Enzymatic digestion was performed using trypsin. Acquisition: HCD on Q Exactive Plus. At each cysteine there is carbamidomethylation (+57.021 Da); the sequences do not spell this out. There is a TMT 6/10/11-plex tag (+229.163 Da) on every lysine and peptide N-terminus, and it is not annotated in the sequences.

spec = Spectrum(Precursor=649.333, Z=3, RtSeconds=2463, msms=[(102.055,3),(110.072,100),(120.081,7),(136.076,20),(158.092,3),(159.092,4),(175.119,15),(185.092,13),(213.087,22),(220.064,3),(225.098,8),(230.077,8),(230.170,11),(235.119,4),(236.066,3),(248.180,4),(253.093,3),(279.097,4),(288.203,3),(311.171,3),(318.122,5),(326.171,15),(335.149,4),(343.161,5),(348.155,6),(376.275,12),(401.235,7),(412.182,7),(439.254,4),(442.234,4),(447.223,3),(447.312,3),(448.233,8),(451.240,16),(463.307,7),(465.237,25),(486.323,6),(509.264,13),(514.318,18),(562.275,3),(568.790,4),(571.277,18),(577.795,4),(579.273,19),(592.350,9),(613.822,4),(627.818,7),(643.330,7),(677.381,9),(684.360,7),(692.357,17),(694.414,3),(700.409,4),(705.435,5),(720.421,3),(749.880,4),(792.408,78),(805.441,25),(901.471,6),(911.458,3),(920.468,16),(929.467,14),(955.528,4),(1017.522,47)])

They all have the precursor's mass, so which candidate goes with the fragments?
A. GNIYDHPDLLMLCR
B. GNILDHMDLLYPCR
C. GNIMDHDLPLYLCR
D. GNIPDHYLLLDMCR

A - GNIYDHPDLLMLCR. A count of matched b and y ions gives 20 for A, 4 for B, 6 for C and 5 for D.

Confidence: firm, 99%
Peak annotations: immonium H 110.072 | immonium Y 136.076 | y1-NH3 158.092 | y1 175.119 | PD-CO internal 185.092 | PD internal 213.087 | DH-CO internal 225.098 | whole tag 230.170 | HP internal 235.119 | DH internal 253.093 | YD internal 279.097 | y2-NH3 318.122 | PDL internal 326.171 | y2 335.149 | b2 401.235 | PDLL internal 439.254 | y3 448.233 | b6 2+ 465.237 | a3 486.323 | y8 2+ 509.264 | b3 514.318 | b8-H2O 2+ 562.275 | y9-H2O 2+ 568.790 | b8 2+ 571.277 | y9 2+ 577.795 | y4 579.273 | b9 2+ 627.818 | precursor-H2O 3+ 643.330 | b4 677.381 | b10 2+ 684.360 | y5 692.357 | b11 2+ 749.880 | b5 792.408 | y6 805.441 | a6 901.471 | b6-H2O 911.458 | y7 920.468 | b6 929.467 | y8 1017.522